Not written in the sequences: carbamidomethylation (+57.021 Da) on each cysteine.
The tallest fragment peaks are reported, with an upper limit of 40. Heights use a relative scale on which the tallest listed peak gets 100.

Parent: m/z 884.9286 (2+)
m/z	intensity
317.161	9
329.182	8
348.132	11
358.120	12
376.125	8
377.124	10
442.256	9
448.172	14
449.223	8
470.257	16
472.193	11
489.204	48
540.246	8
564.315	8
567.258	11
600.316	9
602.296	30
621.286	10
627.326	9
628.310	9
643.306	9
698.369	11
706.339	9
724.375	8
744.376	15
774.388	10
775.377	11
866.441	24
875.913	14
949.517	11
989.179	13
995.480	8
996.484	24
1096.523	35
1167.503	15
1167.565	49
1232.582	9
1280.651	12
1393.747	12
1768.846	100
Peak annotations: 866.441 -> y7+, 995.480 -> y8+ +E, 1096.523 -> y9+ +T, 1167.565 -> y10+ +A, 1280.651 -> y11+ +L, 1393.747 -> y12+ +L, 376.125 -> b3+ +CSQ, 489.204 -> b4+ +L, 602.296 -> b5+ +L, 774.388 -> b7+ +AT, 600.316 -> y5-H2O+, 540.246 -> y9-NH3++, 358.120 -> b3-H2O+, 472.193 -> b4-NH3+, 1232.582 -> b11-H2O+, 348.132 -> a3+, 875.913 -> p-H2O++, 1768.846 -> p+, 329.182 -> int SQL
Suggested sequence: CSQLLATETFVAWDK (confidence 90%)
PTMs: only the fixed ones; Molecular formula: C79H121N19O25S; Error: -4.3 ppm; Intensity explained: 64%; Bond coverage: 6 of 14; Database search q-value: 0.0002; Protein: Four and a half LIM domains 4 (Fhl4, Q8CDC8); Organism: Mus musculus; Neutral mass: 1767.843 Da; Stretches of unproven order: C1-Q3, T9-K15

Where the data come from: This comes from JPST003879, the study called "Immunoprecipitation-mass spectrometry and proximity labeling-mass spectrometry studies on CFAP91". Sample species: Mus musculus. Anti-FLAG immunoprecipitation of testis lysates, or biotin proximity labelling (250 µM biotin, 16 h) of cauda epididymal sperm followed by streptavidin pull-down; nanoLC C18 reversed-phase coupled to a timsTOF Pro, Mascot/SwissProt search, Scaffold quantification. Experimental condition: method: nanoLC-MS/MS, timsTOF Pro. Protease used: trypsin.